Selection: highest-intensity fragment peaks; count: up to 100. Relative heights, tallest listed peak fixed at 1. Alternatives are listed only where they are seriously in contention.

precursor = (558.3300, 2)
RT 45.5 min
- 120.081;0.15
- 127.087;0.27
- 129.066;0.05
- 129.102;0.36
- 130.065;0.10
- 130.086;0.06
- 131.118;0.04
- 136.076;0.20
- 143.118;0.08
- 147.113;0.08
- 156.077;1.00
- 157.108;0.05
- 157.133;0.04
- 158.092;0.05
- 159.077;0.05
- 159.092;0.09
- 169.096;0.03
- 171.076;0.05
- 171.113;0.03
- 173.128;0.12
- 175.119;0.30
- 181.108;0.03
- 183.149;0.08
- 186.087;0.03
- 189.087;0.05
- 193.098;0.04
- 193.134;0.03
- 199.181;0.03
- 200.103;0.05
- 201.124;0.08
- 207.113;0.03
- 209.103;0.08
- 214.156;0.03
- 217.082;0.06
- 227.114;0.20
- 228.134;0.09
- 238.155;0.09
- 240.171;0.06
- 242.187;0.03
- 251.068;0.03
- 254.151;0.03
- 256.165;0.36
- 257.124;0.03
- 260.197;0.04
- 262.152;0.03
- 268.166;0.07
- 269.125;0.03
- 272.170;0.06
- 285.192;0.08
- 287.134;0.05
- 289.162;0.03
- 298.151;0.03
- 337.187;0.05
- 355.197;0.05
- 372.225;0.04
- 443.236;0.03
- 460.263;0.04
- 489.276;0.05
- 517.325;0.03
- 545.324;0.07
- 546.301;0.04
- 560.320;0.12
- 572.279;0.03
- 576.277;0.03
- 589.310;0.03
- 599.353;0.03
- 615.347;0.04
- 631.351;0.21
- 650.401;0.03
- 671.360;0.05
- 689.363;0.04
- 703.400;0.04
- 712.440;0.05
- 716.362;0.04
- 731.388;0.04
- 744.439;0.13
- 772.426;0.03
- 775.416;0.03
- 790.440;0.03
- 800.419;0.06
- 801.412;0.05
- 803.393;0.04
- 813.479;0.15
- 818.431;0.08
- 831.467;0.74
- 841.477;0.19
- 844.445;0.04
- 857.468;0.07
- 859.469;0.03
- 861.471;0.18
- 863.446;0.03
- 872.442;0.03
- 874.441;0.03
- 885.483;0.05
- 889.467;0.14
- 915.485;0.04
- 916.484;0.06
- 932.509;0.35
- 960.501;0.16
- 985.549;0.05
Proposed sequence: IK(+43.01)SLAANISR [85%]
PTMs: carbamylation on K2 | Chemical formula: C47H86N16O15 | Precursor error: -0.4 ppm | Matched intensity: 26% | Protein: SAM-dependent MTase RsmB/NOP-type domain-containing protein (PTSG_03014, F2U406) | Residues whose order the peaks leave open: I1-K2, N7-I8
Matched peaks:
- 831.467: y8
- 256.165: internal LAA
- 175.119: y1
- 631.351: y6
- 744.439: y7
- 560.320: y5
- 285.192: b2
- 268.166: b2-NH3
- 985.549: y9-NH3
- 158.092: y1-NH3
- 157.108: y1-H2O
- 355.197: b3-NH3
- 489.276: y4
- 372.225: b3
- 262.152: y2
- 257.124: internal AAN

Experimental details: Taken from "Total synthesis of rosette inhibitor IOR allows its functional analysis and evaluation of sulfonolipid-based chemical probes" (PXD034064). The peptides come from proteins digested with trypsin.